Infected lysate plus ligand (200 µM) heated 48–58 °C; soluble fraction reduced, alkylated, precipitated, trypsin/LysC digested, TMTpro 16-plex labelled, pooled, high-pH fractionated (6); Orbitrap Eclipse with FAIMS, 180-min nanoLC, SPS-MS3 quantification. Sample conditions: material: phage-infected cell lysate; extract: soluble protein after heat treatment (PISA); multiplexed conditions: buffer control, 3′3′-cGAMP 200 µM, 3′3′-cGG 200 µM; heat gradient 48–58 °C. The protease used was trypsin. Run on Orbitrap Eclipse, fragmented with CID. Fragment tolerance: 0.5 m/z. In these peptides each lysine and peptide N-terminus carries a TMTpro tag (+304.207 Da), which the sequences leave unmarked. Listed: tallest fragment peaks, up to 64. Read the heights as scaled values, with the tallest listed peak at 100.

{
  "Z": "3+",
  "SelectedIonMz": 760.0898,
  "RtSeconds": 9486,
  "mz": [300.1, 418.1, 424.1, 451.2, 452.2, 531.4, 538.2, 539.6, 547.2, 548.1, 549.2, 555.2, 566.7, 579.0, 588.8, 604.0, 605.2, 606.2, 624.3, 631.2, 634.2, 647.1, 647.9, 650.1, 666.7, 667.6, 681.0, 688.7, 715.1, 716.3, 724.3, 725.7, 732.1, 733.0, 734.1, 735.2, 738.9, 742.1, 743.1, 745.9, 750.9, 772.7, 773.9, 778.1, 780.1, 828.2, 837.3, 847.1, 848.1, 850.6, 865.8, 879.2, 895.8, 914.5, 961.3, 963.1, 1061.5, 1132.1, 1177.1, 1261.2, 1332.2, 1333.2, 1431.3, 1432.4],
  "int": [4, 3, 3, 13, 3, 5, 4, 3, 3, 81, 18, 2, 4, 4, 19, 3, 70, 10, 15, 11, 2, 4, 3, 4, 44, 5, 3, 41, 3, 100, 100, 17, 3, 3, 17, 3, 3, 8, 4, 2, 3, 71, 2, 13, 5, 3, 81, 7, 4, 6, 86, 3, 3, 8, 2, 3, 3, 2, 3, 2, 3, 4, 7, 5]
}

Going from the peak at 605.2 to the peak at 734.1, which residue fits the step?
The difference is 128.9, which corresponds to glutamate (E), residue mass 129.0.

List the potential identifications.
LNM[Oxidation]VPDAAEAVIEGPK - confident

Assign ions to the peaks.
451.2 [y1+]; 548.1 [y2+]; 605.2 [y3+]; 734.1 [y4+]; 424.1 [y5++]; 750.9 [y12++]; 418.1 [b1+]; 778.1 [b4+]; 1061.5 [b7+]; 566.7 [b8++]; 631.2 [b9++]; 666.7 [b10++]; 716.3 [b11++]; 772.7 [b12++]; 837.3 [b13++]; 865.8 [b14++]; 914.5 [b15++]; 828.2 [b13-H2O++]; 742.1 [y12-H2O++ or y12-NH3++]; 452.2 [y1+ M+1]; 549.2 [y2+ M+1]; 606.2 [y3+ M+1]; 735.2 [y4+ M+1]

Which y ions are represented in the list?
y1, y2, y3, y4, y5 and y12.